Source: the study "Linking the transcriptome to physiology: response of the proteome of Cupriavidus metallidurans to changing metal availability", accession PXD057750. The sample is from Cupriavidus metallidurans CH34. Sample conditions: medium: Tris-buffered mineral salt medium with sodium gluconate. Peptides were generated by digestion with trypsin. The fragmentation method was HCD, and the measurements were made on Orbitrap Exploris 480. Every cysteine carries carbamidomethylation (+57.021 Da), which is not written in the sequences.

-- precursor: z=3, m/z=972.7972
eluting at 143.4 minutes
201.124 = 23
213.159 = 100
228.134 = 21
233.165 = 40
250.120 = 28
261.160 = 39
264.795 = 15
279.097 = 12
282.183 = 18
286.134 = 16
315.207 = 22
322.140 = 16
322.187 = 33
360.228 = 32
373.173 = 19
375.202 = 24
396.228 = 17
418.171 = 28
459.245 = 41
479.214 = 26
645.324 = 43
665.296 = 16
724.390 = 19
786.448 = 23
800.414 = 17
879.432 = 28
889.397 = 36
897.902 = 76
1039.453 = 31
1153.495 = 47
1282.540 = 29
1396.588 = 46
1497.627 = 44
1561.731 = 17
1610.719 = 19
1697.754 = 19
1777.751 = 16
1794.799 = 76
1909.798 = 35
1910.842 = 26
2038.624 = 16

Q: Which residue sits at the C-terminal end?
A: Arginine, symbol R.

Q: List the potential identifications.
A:
- VLFLNYSAVDPSLTNENCSFWHFR, probability 99%

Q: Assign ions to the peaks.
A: 213.16 [b2] | 897.90 [y14^2+] | 1794.80 [y14] | 1153.50 [y8] | 1396.59 [y10] | 1497.63 [y11] | 645.32 [y4] | 459.25 [y3] | 233.17 [internal-LF-28] | 261.16 [internal-LF] | 889.40 [y14-17^2+] | 322.19 [y2] | 360.23 [b3] | 1039.45 [y7] | 1282.54 [y9] | 879.43 [y6] | 375.20 [internal-FLN] | 201.12 [internal-SL] | 228.13 [internal-LN] | 1697.75 [y13] | 373.17 [internal-SAVD] | 1610.72 [y12] | 322.14 [internal-YSA]

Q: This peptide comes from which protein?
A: ABC-type transporter, periplasmic component: HAAT family (Rmet_0920, Q1LPX0), residues 126 to 149.

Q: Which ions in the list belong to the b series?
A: b2 and b3.

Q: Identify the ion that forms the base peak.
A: The peak at m/z 213.159 is assigned to b2, which represents the first 2 residues (VL), charge 1+.

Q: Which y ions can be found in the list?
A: y2, y3, y4, y6, y7, y8, y9, y10, y11, y12, y13 and y14.